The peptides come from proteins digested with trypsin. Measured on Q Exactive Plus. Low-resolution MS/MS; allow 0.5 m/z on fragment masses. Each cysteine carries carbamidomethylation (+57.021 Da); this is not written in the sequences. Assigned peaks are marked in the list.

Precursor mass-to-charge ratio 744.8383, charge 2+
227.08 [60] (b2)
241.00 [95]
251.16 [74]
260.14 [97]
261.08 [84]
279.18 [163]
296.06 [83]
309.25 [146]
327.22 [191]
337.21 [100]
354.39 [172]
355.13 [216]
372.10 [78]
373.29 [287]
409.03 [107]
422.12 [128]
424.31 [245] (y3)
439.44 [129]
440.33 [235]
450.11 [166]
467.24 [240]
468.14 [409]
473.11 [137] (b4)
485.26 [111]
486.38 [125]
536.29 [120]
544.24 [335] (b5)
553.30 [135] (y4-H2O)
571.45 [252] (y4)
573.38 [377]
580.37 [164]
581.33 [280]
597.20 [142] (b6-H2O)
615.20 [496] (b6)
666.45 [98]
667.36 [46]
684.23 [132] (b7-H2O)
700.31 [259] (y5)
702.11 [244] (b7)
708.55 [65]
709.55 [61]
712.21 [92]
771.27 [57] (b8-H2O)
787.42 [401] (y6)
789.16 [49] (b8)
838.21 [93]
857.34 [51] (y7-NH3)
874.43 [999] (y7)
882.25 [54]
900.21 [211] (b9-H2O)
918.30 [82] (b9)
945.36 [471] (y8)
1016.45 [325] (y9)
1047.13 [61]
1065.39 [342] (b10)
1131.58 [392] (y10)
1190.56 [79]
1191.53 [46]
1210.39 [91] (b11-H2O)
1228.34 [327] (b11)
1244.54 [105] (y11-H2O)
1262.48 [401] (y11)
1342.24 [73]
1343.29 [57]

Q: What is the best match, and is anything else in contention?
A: [Acetyl]-LAMDAASSEFYNK [0.85]